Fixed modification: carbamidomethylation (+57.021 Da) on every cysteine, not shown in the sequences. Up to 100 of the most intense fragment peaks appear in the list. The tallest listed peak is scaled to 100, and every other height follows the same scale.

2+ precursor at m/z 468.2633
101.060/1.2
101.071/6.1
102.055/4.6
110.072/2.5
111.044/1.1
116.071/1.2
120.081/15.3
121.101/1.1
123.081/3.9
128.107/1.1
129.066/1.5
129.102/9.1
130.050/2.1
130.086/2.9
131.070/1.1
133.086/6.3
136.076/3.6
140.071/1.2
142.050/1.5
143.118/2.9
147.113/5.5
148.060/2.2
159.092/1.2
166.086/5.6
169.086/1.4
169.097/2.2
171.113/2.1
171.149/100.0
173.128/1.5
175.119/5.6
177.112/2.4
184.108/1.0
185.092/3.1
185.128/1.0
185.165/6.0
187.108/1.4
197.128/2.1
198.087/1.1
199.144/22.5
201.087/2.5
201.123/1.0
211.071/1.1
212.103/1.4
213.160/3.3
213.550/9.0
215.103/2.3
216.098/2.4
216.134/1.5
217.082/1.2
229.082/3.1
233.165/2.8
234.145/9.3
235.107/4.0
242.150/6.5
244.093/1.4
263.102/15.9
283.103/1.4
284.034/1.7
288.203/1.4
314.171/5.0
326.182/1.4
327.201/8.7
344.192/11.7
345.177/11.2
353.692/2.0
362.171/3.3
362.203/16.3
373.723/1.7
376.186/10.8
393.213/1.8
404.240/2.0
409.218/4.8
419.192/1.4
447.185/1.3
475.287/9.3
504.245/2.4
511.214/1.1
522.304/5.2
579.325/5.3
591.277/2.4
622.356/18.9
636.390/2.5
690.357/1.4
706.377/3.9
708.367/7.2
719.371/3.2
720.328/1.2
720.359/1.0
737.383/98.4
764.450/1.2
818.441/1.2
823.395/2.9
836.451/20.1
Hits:
1. VVDFIQSK 99%
Calculated mass: 934.5124 Da | Precursor error: -0.4 ppm | Explained intensity: 72% | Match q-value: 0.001 | Source protein: Protein phosphatase 1G (PPM1G, O15355) | Residues: 452-459 | Species: Homo sapiens | Specificity: one end was not made by the enzyme | Order not shown by the fragments: none
Ions assigned: 147.113: y1 +K | 234.145: y2 +S | 362.203: y3 +Q | 475.287: y4 +I | 622.356: y5 +F | 737.383: y6 +D | 836.451: y7 +V | 199.144: b2 +VV | 314.171: b3 +D | 129.102: y1-H2O | 130.086: y1-NH3 | 216.134: y2-H2O | 344.192: y3-H2O | 345.177: y3-NH3 | 719.371: y6-H2O | 720.359: y6-NH3 | 818.441: y7-H2O | 171.149: a2 | 187.108: internal-VD-CO | 198.087: internal-QS-H2O | 215.103: internal-VD | 216.098: internal-QS | 235.107: internal-DF-CO | 242.150: internal-IQ | 263.102: internal-DF | 362.171: internal-VDF | 376.186: internal-DFI | 504.245: internal-DFIQ | 101.071: imm(Q) | 120.081: imm(F)

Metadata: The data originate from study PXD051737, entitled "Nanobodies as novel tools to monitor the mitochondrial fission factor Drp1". The biological source of the sample is Homo sapiens. Experimental condition: strain: U2OS; material: cell lysate pull-down (bound fraction); extract: nanotrap immunoprecipitation. The proteins underwent trypsin digestion. Acquired on Q Exactive HF. Multiply charged fragments may be listed at their singly charged m/z, since the data were charge-deconvoluted.